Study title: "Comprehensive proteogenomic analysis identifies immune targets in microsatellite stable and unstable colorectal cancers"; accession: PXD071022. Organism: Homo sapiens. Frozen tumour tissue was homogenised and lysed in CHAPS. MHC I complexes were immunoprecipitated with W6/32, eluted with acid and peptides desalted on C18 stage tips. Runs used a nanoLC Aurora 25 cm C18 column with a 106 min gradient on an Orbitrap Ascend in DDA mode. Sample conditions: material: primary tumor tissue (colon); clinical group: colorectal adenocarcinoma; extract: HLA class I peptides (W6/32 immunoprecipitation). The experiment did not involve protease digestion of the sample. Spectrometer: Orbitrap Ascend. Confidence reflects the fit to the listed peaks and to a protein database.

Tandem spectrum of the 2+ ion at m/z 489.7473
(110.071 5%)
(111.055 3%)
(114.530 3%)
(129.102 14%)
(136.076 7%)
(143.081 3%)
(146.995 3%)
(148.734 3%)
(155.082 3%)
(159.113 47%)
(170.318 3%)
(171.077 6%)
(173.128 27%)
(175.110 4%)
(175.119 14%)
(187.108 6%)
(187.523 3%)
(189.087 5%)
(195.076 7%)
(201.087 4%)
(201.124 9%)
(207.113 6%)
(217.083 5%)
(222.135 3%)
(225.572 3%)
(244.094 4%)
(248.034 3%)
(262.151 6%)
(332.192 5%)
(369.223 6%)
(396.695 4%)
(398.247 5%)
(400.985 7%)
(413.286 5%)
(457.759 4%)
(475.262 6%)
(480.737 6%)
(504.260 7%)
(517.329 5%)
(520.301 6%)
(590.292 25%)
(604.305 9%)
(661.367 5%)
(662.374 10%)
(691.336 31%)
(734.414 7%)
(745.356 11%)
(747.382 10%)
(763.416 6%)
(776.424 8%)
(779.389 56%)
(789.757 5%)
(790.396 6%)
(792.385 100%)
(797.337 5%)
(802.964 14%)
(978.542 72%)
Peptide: SVTSENVSR - highly likely / SVTSDNLSR - less likely
Theoretical neutral mass: 977.4778 Da | Mass error: +2.3 ppm | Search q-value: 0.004 | Protein: Phosphatidylinositol-3-phosphate phosphatase MTMR1 (MTMR1, Q13613) | Position in protein: 73-81 | Observed mass: 977.480 Da
Peaks accounted for (top candidate):
y7	792.385
a2	159.113
y6	691.336
y1	175.119
y5	604.305
y2	262.151
b2	187.108
precursor-H2O 2+	480.737
y4	475.262
y7 2+	396.695